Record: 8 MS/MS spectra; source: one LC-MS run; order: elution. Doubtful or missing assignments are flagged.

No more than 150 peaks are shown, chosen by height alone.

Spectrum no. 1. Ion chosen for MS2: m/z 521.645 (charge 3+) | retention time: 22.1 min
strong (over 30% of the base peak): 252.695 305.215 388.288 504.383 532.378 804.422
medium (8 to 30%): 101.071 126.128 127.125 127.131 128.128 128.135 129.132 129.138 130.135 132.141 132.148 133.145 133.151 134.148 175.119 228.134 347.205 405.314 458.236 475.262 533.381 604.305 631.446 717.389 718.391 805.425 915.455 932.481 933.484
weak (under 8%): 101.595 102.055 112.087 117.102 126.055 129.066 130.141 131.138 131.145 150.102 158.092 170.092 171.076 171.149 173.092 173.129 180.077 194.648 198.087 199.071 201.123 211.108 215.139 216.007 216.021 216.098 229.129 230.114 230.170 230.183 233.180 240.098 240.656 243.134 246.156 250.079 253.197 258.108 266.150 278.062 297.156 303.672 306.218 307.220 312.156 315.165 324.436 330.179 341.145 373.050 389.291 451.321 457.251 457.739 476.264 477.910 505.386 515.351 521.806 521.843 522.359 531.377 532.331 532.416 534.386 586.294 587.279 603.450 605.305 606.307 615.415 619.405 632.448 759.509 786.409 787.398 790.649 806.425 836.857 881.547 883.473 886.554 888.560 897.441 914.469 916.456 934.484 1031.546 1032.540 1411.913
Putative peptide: K[TMTpro]VVQSLEQTAR (likely, 65%) / [TMTpro]-KVVQSLEQTAR (unlikely, 35%)
The doubt is over which residue is modified.
Fragment ions for the first candidate: immonium Q at 101.071, immonium E at 102.055, immonium R-NH3 at 112.087, tag reporter at 126.128, tag reporter at 127.125, tag reporter at 127.131, tag reporter at 128.128, tag reporter at 128.135, tag reporter at 129.132, tag reporter at 129.138, tag reporter at 130.135, tag reporter at 130.141, tag reporter at 131.138, tag reporter at 131.145, tag reporter at 132.141, tag reporter at 132.148, tag reporter at 133.145, tag reporter at 133.151, tag reporter at 134.148, y1-NH3 at 158.092, int(TA) at 173.092, int(SL-CO) at 173.129, y1 at 175.119, int(QS-H2O) at 198.087, int(SL) at 201.123, int(LE-CO) at 215.139, int(QS) at 216.098, int(VQ) at 228.134, y2-NH3 at 229.129, int(QT) at 230.114, int(EQ-H2O) at 240.098, int(LE) at 243.134, y2 at 246.156, int(EQ) at 258.108, int(VQS-H2O) at 297.156, intact tag at 305.215, intact tag 13C at 306.218, int(VQS) at 315.165, y3-NH3 at 330.179, y3 at 347.205, a1 at 405.314, y4-H2O at 457.251, y8-H2O 2+ at 457.739, y4-NH3 at 458.236, y4 at 475.262, y4 13C at 476.264, a2 at 504.383, a2 13C at 505.386, b2-NH3 at 515.351, b2 at 532.378, b2 13C at 533.381, b2 13C2 at 534.386, y5-H2O at 586.294, y5-NH3 at 587.279, a3 at 603.450, y5 at 604.305, y5 13C at 605.305, y5 13C2 at 606.307, b3 at 631.446, b3 13C at 632.448, y6 at 717.389, y6 13C at 718.391, b4 at 759.509, y7-H2O at 786.409, y7-NH3 at 787.398, y7 at 804.422, y7 13C at 805.425, y7 13C2 at 806.425, y8-H2O at 914.469, y8-NH3 at 915.455, y8-NH3 13C at 916.456, y8 at 932.481, y8 13C at 933.484, y8 13C2 at 934.484, y9 at 1031.546

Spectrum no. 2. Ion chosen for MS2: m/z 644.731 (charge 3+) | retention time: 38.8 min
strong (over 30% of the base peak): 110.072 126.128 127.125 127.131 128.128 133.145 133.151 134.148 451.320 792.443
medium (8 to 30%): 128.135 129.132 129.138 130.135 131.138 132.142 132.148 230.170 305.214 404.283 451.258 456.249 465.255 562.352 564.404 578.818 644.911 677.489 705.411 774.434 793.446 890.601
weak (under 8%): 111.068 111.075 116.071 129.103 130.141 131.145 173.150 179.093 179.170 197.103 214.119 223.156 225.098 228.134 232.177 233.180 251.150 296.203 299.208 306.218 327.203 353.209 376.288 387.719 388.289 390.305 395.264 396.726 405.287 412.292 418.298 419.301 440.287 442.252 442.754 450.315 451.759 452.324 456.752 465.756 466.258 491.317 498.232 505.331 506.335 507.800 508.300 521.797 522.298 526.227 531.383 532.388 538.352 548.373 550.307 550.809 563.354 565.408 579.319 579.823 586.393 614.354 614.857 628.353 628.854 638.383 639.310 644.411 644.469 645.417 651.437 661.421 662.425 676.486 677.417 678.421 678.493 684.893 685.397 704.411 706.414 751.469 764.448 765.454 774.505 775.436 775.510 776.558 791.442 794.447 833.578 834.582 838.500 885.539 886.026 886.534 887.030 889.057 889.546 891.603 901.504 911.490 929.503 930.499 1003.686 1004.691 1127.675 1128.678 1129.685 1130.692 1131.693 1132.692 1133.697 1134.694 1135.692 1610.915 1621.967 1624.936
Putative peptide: [TMTpro]-VTGE[Methyl]SHIGGVLLK[TMTpro] (probable, 90%)
Fragment ions: immonium H at 110.072, immonium H 13C at 111.075, tag reporter at 126.128, tag reporter at 127.125, tag reporter at 127.131, tag reporter at 128.128, tag reporter at 128.135, tag reporter at 129.132, tag reporter at 129.138, tag reporter at 130.135, tag reporter at 130.141, tag reporter at 131.138, tag reporter at 131.145, tag reporter at 132.142, tag reporter at 132.148, tag reporter at 133.145, tag reporter at 133.151, tag reporter at 134.148, int(SH-CO) at 197.103, int(GGV) at 214.119, int(HI-CO) at 223.156, int(SH) at 225.098, int(IGG) at 228.134, int(HI) at 251.150, intact tag at 305.214, intact tag 13C at 306.218, int(IGGV) at 327.203, a1 at 376.288, b1 at 404.283, b1 13C at 405.287, y1 at 451.320, y1 13C at 452.324, b6-H2O 2+ at 456.249, b6-H2O 2+ 13C at 456.752, b6 2+ at 465.255, b6 2+ 13C at 465.756, b6 2+ 13C2 at 466.258, b2 at 505.331, b2 13C at 506.335, b7 2+ at 521.797, b7 2+ 13C at 522.298, b8 2+ at 550.307, b8 2+ 13C at 550.809, b3 at 562.352, b3 13C at 563.354, y2 at 564.404, y2 13C at 565.408, b9 2+ at 578.818, b9 2+ 13C at 579.319, b9 2+ 13C2 at 579.823, b10 2+ at 628.353, b10 2+ 13C at 628.854, a4 at 677.417, y3 at 677.489, a4 13C at 678.421, y3 13C at 678.493, b11 2+ at 684.893, b11 2+ 13C at 685.397, b4 at 705.411, b4 13C at 706.414, a5 at 764.448, a5 13C at 765.454, b5-H2O at 774.434, b5-H2O 13C at 775.436, y4 at 776.558, b5 at 792.443, b5 13C at 793.446, b5 13C2 at 794.447, y5 at 833.578, y5 13C at 834.582, y6 at 890.601, y6 13C at 891.603, a6 at 901.504, b6-H2O at 911.490, b6 at 929.503, b6 13C at 930.499, y7 at 1003.686, y7 13C at 1004.691

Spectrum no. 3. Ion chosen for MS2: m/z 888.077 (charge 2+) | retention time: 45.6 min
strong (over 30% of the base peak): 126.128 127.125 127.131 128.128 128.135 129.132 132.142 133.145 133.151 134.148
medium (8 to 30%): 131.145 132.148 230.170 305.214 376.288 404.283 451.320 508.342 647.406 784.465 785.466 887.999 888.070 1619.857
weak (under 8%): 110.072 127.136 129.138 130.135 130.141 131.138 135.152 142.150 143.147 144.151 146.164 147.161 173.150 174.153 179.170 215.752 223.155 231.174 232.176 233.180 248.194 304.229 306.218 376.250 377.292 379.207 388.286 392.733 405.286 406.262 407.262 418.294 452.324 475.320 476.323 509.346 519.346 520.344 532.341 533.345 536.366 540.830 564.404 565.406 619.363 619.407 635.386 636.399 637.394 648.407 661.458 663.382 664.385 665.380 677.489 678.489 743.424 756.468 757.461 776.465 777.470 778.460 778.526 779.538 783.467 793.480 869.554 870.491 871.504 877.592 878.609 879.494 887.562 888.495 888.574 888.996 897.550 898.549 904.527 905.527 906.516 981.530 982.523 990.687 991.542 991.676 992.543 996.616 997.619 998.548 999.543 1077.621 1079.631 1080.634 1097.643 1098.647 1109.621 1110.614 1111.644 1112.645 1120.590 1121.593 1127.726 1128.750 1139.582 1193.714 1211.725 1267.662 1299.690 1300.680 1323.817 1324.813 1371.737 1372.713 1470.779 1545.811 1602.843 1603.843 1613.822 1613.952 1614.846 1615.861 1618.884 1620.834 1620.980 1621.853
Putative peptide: [TMTpro]-TLQHIVTLLK[TMTpro] as its M+1 isotope (confident, 99%)
Fragment ions: immonium H at 110.072, tag reporter at 126.128, tag reporter at 127.125, tag reporter at 127.131, tag reporter at 127.136, tag reporter at 128.128, tag reporter at 128.135, tag reporter at 129.132, tag reporter at 129.138, tag reporter at 130.135, tag reporter at 130.141, tag reporter at 131.138, tag reporter at 131.145, tag reporter at 132.142, tag reporter at 132.148, tag reporter at 133.145, tag reporter at 133.151, tag reporter at 134.148, tag reporter at 135.152, intact tag at 305.214, intact tag 13C at 306.218, int(LQH) at 379.207, b1 at 406.262, b1 13C at 407.262, y1 at 451.320, y1 13C at 452.324, b2 at 519.346, b2 13C at 520.344, y2 at 564.404, y2 13C at 565.406, a3 at 619.407, b3 at 647.406, b3 13C at 648.407, y3 at 677.489, y3 13C at 678.489, a4 at 756.468, y4 at 778.526, b4 at 784.465, b4 13C at 785.466, a5 at 869.554, b5 at 897.550, b5 13C at 898.549, y6 at 990.687, b6 at 996.616, b6 13C at 997.619, b7-NH3 at 1080.634, b8-NH3 at 1193.714, b9 at 1323.817, b9 13C at 1324.813

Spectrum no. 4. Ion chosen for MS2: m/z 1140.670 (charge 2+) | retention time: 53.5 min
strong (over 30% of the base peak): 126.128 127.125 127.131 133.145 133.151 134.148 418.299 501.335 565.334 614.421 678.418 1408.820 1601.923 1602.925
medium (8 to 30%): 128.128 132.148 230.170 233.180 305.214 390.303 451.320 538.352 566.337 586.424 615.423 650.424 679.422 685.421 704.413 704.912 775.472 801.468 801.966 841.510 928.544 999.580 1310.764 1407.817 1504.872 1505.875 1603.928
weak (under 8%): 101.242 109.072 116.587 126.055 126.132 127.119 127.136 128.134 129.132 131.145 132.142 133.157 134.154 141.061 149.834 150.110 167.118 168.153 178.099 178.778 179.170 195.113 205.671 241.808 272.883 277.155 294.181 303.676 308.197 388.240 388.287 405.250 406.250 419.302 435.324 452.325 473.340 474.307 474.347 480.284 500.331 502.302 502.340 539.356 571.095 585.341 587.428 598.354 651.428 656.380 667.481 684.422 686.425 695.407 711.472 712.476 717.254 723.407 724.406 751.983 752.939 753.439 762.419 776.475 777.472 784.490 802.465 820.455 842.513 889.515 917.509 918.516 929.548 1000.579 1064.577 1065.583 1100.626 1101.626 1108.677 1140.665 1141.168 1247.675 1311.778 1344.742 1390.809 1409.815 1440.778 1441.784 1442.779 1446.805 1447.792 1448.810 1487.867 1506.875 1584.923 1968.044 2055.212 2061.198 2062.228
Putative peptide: [TMTpro]-LM[Oxidation]LPPPPLTASGVFSK[TMTpro] as its M+1 isotope (confident, 99%)
Fragment ions: tag reporter at 126.128, tag reporter at 126.132, tag reporter at 127.119, tag reporter at 127.125, tag reporter at 127.131, tag reporter at 127.136, tag reporter at 128.128, tag reporter at 128.134, tag reporter at 129.132, tag reporter at 131.145, tag reporter at 132.142, tag reporter at 132.148, tag reporter at 133.145, tag reporter at 133.151, tag reporter at 133.157, tag reporter at 134.148, tag reporter at 134.154, int(PP-CO) at 167.118, int(PP) at 195.113, intact tag at 305.214, int(LPP) at 308.197, a1 at 390.303, int(LPPP) at 405.250, int(LPPP) 13C at 406.250, b1 at 418.299, b1 13C at 419.302, y1 at 451.320, y1 13C at 452.325, int(PPLTA) at 480.284, b2-CH4SO at 501.335, int(PPPPL) at 502.302, b2-CH4SO 13C at 502.340, y2 at 538.352, y2 13C at 539.356, b2 at 565.334, b2 13C at 566.337, y9-H2O 2+ at 598.354, b3-CH4SO at 614.421, b3-CH4SO 13C at 615.423, a3 at 650.424, a3 13C at 651.428, b3 at 678.418, b3 13C at 679.422, y3 at 685.421, y3 13C at 686.425, y11-H2O 2+ at 695.407, y11 2+ at 704.413, y11 2+ 13C at 704.912, b4-CH4SO at 711.472, b4-CH4SO 13C at 712.476, y12 2+ at 752.939, y12 2+ 13C at 753.439, b4 at 775.472, b4 13C at 776.475, b4 13C2 at 777.472, y4 at 784.490, y13 2+ at 801.468, y13 2+ 13C at 801.966, y13 2+ 13C2 at 802.465, y5 at 841.510, y5 13C at 842.513, y6 at 928.544, y6 13C at 929.548, y7 at 999.580, y7 13C at 1000.579, y8 at 1100.626, y8 13C at 1101.626, y10 at 1310.764, y10 13C at 1311.778, y11 at 1407.817, y11 13C at 1408.820, y11 13C2 at 1409.815, y12 at 1504.872, y12 13C at 1505.875, y12 13C2 at 1506.875, y13 at 1601.923, y13 13C at 1602.925, y13 13C2 at 1603.928

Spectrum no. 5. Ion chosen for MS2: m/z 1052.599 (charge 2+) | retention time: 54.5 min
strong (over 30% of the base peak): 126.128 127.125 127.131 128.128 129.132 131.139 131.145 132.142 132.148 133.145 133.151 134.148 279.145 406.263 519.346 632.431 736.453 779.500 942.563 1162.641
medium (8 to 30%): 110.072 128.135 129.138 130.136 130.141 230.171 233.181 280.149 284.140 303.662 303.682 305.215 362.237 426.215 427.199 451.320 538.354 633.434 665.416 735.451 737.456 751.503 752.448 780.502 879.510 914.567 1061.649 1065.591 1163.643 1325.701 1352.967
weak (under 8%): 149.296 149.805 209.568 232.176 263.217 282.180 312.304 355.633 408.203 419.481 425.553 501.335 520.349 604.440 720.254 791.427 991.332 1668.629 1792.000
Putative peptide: [TMTpro]-TILFYPWE[Methyl]PTSK[TMTpro] (probable, 90%)
Fragment ions: tag reporter at 126.128, tag reporter at 127.125, tag reporter at 127.131, tag reporter at 128.128, tag reporter at 128.135, tag reporter at 129.132, tag reporter at 129.138, tag reporter at 130.136, tag reporter at 130.141, tag reporter at 131.139, tag reporter at 131.145, tag reporter at 132.142, tag reporter at 132.148, tag reporter at 133.145, tag reporter at 133.151, tag reporter at 134.148, int(PW) at 284.140, intact tag at 305.215, b1 at 406.263, int(PWE[Methyl]) at 427.199, y1 at 451.320, b2-H2O at 501.335, b2 at 519.346, b2 13C at 520.349, y2 at 538.354, a3 at 604.440, b3 at 632.431, b3 13C at 633.434, y4 at 736.453, y4 13C at 737.456, a4 at 751.503, b4 at 779.500, b4 13C at 780.502, y5 at 879.510, a5 at 914.567, b5 at 942.563, y6 at 1065.591, y7 at 1162.641, y7 13C at 1163.643, y8 at 1325.701

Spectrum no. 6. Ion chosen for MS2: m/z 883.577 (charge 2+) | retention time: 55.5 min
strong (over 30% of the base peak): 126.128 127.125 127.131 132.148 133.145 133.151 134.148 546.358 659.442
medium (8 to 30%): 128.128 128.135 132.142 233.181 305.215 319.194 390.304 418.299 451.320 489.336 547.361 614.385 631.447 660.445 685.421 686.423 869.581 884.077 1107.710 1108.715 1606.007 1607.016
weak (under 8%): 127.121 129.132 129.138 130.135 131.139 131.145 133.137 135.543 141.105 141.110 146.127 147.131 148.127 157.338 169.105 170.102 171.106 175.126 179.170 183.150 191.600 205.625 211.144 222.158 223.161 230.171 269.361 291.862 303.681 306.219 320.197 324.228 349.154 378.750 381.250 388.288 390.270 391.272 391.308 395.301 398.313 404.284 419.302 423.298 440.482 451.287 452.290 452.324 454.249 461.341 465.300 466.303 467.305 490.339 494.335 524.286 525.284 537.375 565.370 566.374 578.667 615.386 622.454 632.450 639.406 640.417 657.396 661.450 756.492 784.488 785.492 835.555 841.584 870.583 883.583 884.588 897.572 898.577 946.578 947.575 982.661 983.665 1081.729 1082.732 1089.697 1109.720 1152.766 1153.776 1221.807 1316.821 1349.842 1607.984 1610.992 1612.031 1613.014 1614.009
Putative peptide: [TMTpro]-LAGLPLLVAYK[TMTpro] (confident, 99%)
Fragment ions: tag reporter at 126.128, tag reporter at 127.121, tag reporter at 127.125, tag reporter at 127.131, tag reporter at 128.128, tag reporter at 128.135, tag reporter at 129.132, tag reporter at 129.138, tag reporter at 130.135, tag reporter at 131.139, tag reporter at 131.145, tag reporter at 132.142, tag reporter at 132.148, tag reporter at 133.137, tag reporter at 133.145, tag reporter at 133.151, tag reporter at 134.148, int(LP-CO) at 183.150, int(LP) at 211.144, intact tag at 305.215, intact tag 13C at 306.219, int(LPL) at 324.228, int(GLPL) at 381.250, a1 at 390.304, a1 13C at 391.308, b1 at 418.299, b1 13C at 419.302, int(PLLV) at 423.298, y1 at 451.320, y1 13C at 452.324, a2 at 461.341, b2 at 489.336, b2 13C at 490.339, int(PLLVA) at 494.335, b3 at 546.358, b3 13C at 547.361, y2 at 614.385, y2 13C at 615.386, a4 at 631.447, a4 13C at 632.450, y9 2+ at 639.406, int(PLLVAY) at 657.396, b4 at 659.442, b4 13C at 660.445, b4 13C2 at 661.450, y3 at 685.421, y3 13C at 686.423, b5 at 756.492, y4 at 784.488, y4 13C at 785.492, a6 at 841.584, b6 at 869.581, b6 13C at 870.583, y5 at 897.572, y5 13C at 898.577, b7 at 982.661, b7 13C at 983.665, b8 at 1081.729, b8 13C at 1082.732, y7 at 1107.710, y7 13C at 1108.715, y7 13C2 at 1109.720, b9 at 1152.766, b9 13C at 1153.776

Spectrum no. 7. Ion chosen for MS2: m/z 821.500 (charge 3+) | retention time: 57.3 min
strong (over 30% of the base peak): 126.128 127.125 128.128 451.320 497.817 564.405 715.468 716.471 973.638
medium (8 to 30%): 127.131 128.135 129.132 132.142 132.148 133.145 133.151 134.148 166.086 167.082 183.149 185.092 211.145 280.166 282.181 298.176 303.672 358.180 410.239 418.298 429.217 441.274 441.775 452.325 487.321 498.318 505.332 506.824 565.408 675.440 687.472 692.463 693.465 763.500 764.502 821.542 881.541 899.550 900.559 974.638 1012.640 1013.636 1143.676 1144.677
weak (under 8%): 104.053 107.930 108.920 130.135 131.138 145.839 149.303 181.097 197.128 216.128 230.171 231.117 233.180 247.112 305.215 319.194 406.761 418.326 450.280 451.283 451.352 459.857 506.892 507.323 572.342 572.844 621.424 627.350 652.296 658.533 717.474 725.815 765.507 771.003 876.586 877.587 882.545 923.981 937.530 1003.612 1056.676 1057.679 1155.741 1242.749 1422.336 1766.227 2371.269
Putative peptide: [TMTpro]-LSPLPSLMVVM[Oxidation]PLAQIK[TMTpro] as its M+1 isotope (confident, 99%)
Fragment ions: immonium M at 104.053, tag reporter at 126.128, tag reporter at 127.125, tag reporter at 127.131, tag reporter at 128.128, tag reporter at 128.135, tag reporter at 129.132, tag reporter at 130.135, tag reporter at 131.138, tag reporter at 132.142, tag reporter at 132.148, tag reporter at 133.145, tag reporter at 133.151, tag reporter at 134.148, int(SP-H2O) at 167.082, int(PL-CO) at 183.149, int(SP) at 185.092, int(PL) at 211.145, int(MV) at 231.117, int(VM[Oxidation]) at 247.112, int(SPL-H2O) at 280.166, int(PLA) at 282.181, int(SPL) at 298.176, intact tag at 305.215, int(M[Oxidation]PL) at 358.180, int(PLAQ) at 410.239, b1 at 418.298, int(PSLM) at 429.217, y1 at 451.320, y1 13C at 452.325, y6 2+ at 487.321, b2 at 505.332, y2 at 564.405, y2 13C at 565.408, int(PSLMVV) at 627.350, y3-NH3 at 675.440, a4 at 687.472, y3 at 692.463, y3 13C at 693.465, b4 at 715.468, b4 13C at 716.471, b4 13C2 at 717.474, y4 at 763.500, y4 13C at 764.502, y4 13C2 at 765.507, y5 at 876.586, y5 13C at 877.587, b6-H2O at 881.541, b6-H2O 13C at 882.545, b6 at 899.550, b6 13C at 900.559, y6 at 973.638, y6 13C at 974.638, b7 at 1012.640, b7 13C at 1013.636, y7-CH4SO at 1056.676, y7-CH4SO 13C at 1057.679, b8 at 1143.676, b8 13C at 1144.677, y8-CH4SO at 1155.741, b9 at 1242.749

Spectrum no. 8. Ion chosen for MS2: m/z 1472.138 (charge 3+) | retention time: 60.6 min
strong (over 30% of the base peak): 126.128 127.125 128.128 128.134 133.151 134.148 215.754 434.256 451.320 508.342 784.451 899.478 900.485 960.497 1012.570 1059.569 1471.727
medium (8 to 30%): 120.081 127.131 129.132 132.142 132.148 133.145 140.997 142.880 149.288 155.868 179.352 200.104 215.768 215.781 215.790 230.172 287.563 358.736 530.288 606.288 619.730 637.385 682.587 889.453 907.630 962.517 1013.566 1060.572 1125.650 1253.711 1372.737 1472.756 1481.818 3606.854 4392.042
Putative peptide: [TMTpro]-EPQTEAVAQLAQELYNSGLLSTLVADLQLIDFEGK[TMTpro] as its M+2 isotope (likely, 80%) / [TMTpro]-EPQTEAVAQ[Deamidated]LAQELYNSGLLSTLVADLQLIDFEGK[TMTpro] as its M+1 isotope (unlikely, 5%)
Deamidation and a 13C precursor both add about 1 Da.
Fragment ions for the first candidate: immonium F at 120.081, tag reporter at 126.128, tag reporter at 127.125, tag reporter at 127.131, tag reporter at 128.128, tag reporter at 128.134, tag reporter at 129.132, tag reporter at 132.142, tag reporter at 132.148, tag reporter at 133.145, tag reporter at 133.151, tag reporter at 134.148, int(AQ) at 200.104, b1 at 434.256, y1 at 451.320, y2 at 508.342, y3 at 637.385, y4 at 784.451, b5 at 889.453, y5 at 899.478, y5 13C at 900.485, b6 at 960.497, y6 at 1012.570, y6 13C at 1013.566, b7 at 1059.569, b7 13C at 1060.572, y7 at 1125.650, y8 at 1253.711, y10 at 1481.818

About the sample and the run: Sample organism: Homo sapiens. Sample conditions: material: cells; health: childhood B cell precursor acute lymphoblastic leukemia; extract: soluble protein after heat treatment; fraction: 56. Protease for the digest: trypsin. Fragmentation was carried out by HCD, with Q Exactive HF as the instrument.